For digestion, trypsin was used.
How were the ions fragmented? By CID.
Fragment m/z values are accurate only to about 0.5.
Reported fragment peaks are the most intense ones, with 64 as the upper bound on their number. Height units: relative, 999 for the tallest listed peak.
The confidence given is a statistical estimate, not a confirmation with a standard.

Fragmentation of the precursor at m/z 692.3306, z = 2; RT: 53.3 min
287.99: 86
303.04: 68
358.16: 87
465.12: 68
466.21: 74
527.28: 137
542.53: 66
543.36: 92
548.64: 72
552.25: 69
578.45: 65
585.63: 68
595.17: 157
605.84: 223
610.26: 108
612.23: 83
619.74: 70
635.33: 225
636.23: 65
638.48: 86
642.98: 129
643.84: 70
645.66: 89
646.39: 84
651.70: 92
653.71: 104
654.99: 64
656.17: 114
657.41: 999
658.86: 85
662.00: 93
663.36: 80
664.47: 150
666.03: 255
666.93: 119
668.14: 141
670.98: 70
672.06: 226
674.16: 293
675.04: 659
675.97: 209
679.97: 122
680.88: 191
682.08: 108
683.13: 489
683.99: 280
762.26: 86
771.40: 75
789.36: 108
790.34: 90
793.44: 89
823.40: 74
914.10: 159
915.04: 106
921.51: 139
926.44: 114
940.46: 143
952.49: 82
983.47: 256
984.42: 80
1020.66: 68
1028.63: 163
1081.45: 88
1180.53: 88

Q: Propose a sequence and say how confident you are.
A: [Acetyl]-MNLGHVEEEVGK
Probability correct: 99%

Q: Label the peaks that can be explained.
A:
- 287.99: b2+
- 303.04: y3+
- 543.36: y5-H2O+
- 548.64: y10++
- 578.45: b5-NH3+
- 595.17: b5+
- 605.84: y11++
- 683.13: parent-H2O++
- 771.40: y7-H2O+
- 789.36: y7+
- 823.40: b7+
- 926.44: y8+
- 952.49: b8+
- 983.47: y9+
- 984.42: y9+ iso1
- 1081.45: b9+
- 1180.53: b10+

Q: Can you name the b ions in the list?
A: b2, b5, b7, b8, b9 and b10.